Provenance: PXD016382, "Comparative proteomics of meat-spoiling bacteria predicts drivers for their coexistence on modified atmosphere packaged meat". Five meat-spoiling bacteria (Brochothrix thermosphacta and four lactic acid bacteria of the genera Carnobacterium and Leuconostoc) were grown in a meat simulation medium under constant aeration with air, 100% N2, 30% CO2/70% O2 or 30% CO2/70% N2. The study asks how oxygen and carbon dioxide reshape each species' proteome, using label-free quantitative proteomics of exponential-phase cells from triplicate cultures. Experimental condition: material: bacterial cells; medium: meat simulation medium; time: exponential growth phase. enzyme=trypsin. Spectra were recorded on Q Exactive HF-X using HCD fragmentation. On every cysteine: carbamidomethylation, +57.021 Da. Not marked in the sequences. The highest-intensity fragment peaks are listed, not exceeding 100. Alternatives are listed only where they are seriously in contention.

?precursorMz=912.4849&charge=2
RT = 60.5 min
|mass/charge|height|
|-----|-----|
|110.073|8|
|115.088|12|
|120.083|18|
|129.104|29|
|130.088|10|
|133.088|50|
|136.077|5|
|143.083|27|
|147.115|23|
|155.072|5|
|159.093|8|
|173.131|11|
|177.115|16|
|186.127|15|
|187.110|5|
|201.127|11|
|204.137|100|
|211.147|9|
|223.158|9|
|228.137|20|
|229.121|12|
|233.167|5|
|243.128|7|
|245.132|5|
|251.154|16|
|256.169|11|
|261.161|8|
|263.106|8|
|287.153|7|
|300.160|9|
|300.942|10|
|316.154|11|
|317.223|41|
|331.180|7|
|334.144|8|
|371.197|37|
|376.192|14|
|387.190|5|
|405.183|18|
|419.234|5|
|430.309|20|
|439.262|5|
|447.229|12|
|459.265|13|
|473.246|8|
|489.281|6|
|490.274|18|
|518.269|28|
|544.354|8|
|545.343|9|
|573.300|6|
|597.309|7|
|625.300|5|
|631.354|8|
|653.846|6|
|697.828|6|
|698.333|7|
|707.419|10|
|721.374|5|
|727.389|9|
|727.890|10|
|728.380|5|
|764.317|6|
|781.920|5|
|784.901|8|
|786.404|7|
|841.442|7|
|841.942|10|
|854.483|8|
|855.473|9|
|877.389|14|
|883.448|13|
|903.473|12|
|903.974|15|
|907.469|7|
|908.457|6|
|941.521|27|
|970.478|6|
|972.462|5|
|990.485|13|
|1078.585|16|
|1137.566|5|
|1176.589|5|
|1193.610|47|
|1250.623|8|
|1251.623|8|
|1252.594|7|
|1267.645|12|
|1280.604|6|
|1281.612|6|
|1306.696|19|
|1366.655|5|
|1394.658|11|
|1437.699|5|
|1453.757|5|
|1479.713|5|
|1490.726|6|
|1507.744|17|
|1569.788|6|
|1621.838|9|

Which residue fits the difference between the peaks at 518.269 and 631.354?
Spacing 113.085 -> leucine or isoleucine (L/I), residue mass 113.084.

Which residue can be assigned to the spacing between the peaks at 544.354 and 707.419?
The match is tyrosine (Y): gap 163.065, residue mass 163.063.

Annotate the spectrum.
147.115 y1 | 204.137 y2 | 317.223 y3 | 430.309 y4 | 544.354 y5 | 707.419 y6 | 854.483 y7 | 941.521 y8 | 1078.585 y9 | 1193.610 y10 | 597.309 y10^2 | 1306.696 y11 | 653.846 y11^2 | 1453.757 y12 | 727.389 y12^2 | 784.901 y13^2 | 841.442 y14^2 | 143.083 b2 | 256.169 b3 | 371.197 b4 | 518.269 b5 | 631.354 b6 | 883.448 b8 | 970.478 b9 | 1280.604 b11 | 1394.658 b12 | 697.828 b12^2 | 1507.744 b13 | 129.104 y1-H2O | 130.088 y1-NH3 | 186.127 y2-H2O | 187.110 y2-NH3 | 1176.589 y10-NH3 | 728.380 b7-H2O | 1490.726 b13-NH3 | 115.088 a2 | 490.274 a5 | 1366.655 a12 | 903.473 precursor-H2O^2 | 903.974 precursor-NH3^2 | 201.127 internal LD-CO | 228.137 internal NL | 229.121 internal LD | 233.167 internal FL-CO | 261.161 internal FL | 263.106 internal DF | 300.160 internal ALD | 376.192 internal LDF | 447.229 internal ALDF | 489.281 internal LDFL | 110.073 imm H | 120.083 imm F | 136.077 imm Y | 698.333 b12^2 isotope | 727.890 y12^2 isotope | 841.942 y14^2 isotope | 1281.612 b11 isotope

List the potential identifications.
* AALDFLN(deam)HSFYNLIGK (very strong, 99%)

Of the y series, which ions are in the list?
y1, y2, y3, y4, y5, y6, y7, y8, y9, y10, y11, y12, y13 and y14.